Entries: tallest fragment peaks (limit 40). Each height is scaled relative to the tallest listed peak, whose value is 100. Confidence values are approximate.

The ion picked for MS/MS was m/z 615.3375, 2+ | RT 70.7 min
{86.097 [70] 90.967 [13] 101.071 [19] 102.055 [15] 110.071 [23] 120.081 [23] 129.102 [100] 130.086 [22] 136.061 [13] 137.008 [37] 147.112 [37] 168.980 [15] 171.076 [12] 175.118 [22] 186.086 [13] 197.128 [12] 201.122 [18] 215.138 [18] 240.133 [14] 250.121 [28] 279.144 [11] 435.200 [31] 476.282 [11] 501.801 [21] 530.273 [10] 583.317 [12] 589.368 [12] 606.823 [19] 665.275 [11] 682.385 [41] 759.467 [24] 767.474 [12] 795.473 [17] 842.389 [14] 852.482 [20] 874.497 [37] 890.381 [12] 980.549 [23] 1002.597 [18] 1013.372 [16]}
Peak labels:
mz,ion
86.097,imm(L/I)
101.071,imm(Q)
102.055,imm(E)
129.102,y1-H2O
130.086,y1-NH3
147.112,y1
250.121,y2
435.200,y4
583.317,b5
606.823,p-NH3(2+)
682.385,b6
767.474,a7
795.473,b7
852.482,b8
980.549,b9
Best match: RPSEIVIGQCK [secure]
Mods: none
Chemical formula: C52H92N16O16S
Calculated monoisotopic mass: 1228.6598 Da
Order taken from the database: R1-I5

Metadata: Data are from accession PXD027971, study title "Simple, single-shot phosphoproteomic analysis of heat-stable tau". The study covers Macaca mulatta and Rattus norvegicus. Sample details: material: dorsolateral prefrontal cortex; time: 15.5 years of age; age group: young; extract: heat-stable fraction, total lysate (unenriched). Protease used: trypsin. MS used: Q Exactive.